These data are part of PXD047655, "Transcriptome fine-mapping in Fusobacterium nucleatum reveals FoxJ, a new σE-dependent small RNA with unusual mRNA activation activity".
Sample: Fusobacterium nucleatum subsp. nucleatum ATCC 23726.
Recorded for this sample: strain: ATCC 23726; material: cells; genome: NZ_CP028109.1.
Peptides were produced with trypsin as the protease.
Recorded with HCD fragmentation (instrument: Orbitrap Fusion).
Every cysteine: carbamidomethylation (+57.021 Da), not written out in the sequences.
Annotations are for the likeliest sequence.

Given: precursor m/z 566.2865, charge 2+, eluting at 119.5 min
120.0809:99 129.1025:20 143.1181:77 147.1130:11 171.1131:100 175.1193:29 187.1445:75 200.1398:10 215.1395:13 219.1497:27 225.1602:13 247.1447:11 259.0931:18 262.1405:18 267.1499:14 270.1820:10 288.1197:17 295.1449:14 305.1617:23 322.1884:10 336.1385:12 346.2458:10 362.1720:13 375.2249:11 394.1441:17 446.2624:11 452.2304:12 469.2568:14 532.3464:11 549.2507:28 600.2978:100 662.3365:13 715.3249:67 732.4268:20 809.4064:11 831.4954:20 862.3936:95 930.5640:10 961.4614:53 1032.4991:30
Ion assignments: 175.1193 = y1, 322.1884 = y2, 469.2568 = y3, 600.2978 = y4, 715.3249 = y5, 862.3936 = y6, 961.4614 = y7, 1032.4991 = y8, 171.1131 = b2, 270.1820 = b3, 305.1617 = y2-NH3, 452.2304 = y3-NH3, 143.1181 = a2, 219.1497 = VF-CO internal, 247.1447 = VF internal, 267.1499 = FF-CO internal, 295.1449 = FF internal, 362.1720 = VFD internal, 394.1441 = FDM internal, 120.0809 = immonium F
Assignment: VAVFDMFFR
Confidence: secure, 99%
Alternative assignments: n/a
Chemical formula: C55H78N12O12S
Calculated monoisotopic mass: 1130.5583 Da
Mass error: +0.1 ppm
Explained intensity: 70%
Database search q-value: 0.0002
Species: Fusobacterium nucleatum
Residues the ladder does not order: none
Probable co-eluting peptide: MGFVNPAVAFSEALDK [z=3] - 147.1130 = y1, 262.1405 = y2, 336.1385 = b3, 375.2249 = y3, 446.2624 = y4, 549.2507 = b5, 662.3365 = y6, 809.4064 = y7